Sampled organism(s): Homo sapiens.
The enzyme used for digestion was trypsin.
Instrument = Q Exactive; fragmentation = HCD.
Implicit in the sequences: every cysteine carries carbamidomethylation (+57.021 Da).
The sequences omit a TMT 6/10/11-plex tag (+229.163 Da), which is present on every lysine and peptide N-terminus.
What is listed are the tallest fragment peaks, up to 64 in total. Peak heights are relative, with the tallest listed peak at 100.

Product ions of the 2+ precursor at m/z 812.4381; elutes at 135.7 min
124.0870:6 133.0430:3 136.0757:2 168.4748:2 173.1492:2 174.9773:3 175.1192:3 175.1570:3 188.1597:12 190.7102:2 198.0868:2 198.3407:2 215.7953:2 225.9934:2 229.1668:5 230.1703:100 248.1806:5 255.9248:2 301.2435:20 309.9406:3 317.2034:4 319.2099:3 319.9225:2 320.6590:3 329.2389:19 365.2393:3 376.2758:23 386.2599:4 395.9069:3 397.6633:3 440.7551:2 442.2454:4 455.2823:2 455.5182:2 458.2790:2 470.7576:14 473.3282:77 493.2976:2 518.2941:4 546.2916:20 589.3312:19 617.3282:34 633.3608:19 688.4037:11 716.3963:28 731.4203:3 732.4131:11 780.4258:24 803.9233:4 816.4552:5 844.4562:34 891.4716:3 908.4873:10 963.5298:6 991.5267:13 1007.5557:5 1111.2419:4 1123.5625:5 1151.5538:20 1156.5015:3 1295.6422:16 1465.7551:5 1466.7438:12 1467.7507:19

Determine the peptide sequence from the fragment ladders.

Charge 2+ and m/z 812.4381 put the neutral mass of the precursor at 1622.862 Da.

y ladder from the C-terminus, baseline water + proton = 19.018:
y1 376.2758: +357.2580 = K(+229.16)
y2 473.3282: +97.0524 = P
y3 633.3608: +160.0326 = C(+57.02)
y4 780.4258: +147.0650 = F
y5 908.4873: +128.0615 = Q
y6 1007.5557: +99.0684 = V
y? 1295.6422: +288.0865 = a gap that fits C(+57.02) + Q (order open)
Mass difference, last y ion to MH+: 328.23 = V with the terminal +229.16

Reading from the N-terminal end, the b series starts at a proton (1.007):
b1 329.2389: +328.2316 = V with the terminal +229.16
b2 386.2599: +57.0210 = G
b3 546.2916: +160.0317 = C(+57.02)
b4 617.3282: +71.0366 = A
b5 716.3963: +99.0681 = V
b6 844.4562: +128.0599 = Q
b7 991.5267: +147.0705 = F
b8 1151.5538: +160.0271 = C(+57.02)
MH+ minus water minus the last b ion: 454.30 = a gap that fits K(+229.16) + P (order open)

Peptide match VGCAVQFCPK; calc. mass 1622.868 Da.

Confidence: 99%
Ion assignments:
133.0430 → Imm-C(cam)
230.1703 → tag ion
301.2435 → a1
329.2389 → b1
376.2758 → y1
386.2599 → b2
473.3282 → y2
518.2941 → a3
546.2916 → b3
589.3312 → a4
617.3282 → b4
633.3608 → y3
688.4037 → a5
716.3963 → b5
780.4258 → y4
803.9233 → precursor-NH3²⁺
816.4552 → a6
844.4562 → b6
908.4873 → y5
963.5298 → a7
991.5267 → b7
1007.5557 → y6
1123.5625 → a8
1151.5538 → b8
1295.6422 → y9